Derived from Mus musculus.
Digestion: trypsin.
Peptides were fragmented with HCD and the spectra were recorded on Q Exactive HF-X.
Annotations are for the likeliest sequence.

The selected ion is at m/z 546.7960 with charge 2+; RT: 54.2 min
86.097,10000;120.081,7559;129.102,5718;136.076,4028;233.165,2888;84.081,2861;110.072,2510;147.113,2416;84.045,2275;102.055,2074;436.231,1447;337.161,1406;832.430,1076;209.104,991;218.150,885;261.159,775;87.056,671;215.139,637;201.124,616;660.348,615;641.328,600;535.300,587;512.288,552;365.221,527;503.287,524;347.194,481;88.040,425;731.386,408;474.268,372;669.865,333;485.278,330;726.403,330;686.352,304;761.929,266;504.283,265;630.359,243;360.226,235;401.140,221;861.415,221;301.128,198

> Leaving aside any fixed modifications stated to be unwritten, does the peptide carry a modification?
No, there is none to report.

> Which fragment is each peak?
147.113,y1 +K
360.226,y3 +NV
474.268,y4 +N
660.348,y5 +W
731.386,y6 +A
832.430,y7 +T
261.159,b2 +FL
129.102,y1-H2O
233.165,a2
215.139,internal-LT
301.128,internal-WN
84.081,Imm-K-NH3
86.097,Imm-L/I
87.056,Imm-N
120.081,Imm-F

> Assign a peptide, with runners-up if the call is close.
FLTAWNNVK
Reliability: high, 99%
Looks chimeric with: AHQVVEDGYEFFAK (3+), giving b2 209.104, y2 218.150, b3 337.161, y3 365.221, b4 436.231, y4 512.288, b5 535.300, y5 641.328, y7 861.415